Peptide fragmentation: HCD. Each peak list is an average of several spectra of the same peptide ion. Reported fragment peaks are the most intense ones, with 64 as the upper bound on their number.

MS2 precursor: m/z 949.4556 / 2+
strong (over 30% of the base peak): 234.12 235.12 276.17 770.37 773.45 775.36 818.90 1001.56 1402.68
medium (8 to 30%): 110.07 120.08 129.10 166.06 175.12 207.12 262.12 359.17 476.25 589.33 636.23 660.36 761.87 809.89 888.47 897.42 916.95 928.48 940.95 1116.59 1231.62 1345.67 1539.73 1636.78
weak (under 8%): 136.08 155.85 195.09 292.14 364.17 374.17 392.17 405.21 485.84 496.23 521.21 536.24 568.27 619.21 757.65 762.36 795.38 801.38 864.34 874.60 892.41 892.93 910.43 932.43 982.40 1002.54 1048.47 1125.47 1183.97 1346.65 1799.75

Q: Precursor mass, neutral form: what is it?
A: Result 1896.897 Da; calc: (m/z − 1.00728) × 2.

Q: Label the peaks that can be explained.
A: H immonium = 110.07, F immonium = 120.08, y1+ = 175.12, internal HG = 195.09, internal PH-CO = 207.12, a2+ = 234.12, internal PH = 235.12, b2+ = 262.12, y2+ = 276.17, internal PHG = 292.14, b3+ = 359.17, y3+ = 405.21, y4+ = 476.25, b4+ = 496.23, internal PHGND = 521.21, y5+ = 589.33, internal PHGNDD = 636.23, y6+ = 660.36, y14-NH3++ = 761.87, y14-NH3++ isotope = 762.36, y14++ = 770.37, y7+ = 773.45, y15-H2O++ = 809.89, y15++ = 818.90, y8+ = 888.47, parent-NH3++ = 940.95, y9+ = 1001.56, y10+ = 1116.59, b10+ = 1125.47, y11+ = 1231.62, y12+ = 1345.67, y12+ isotope = 1346.65, y13+ = 1402.68, y14+ = 1539.73, y15+ = 1636.78

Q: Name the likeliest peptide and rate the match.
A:
#1 NFPHGNDDIDIALAETR - very high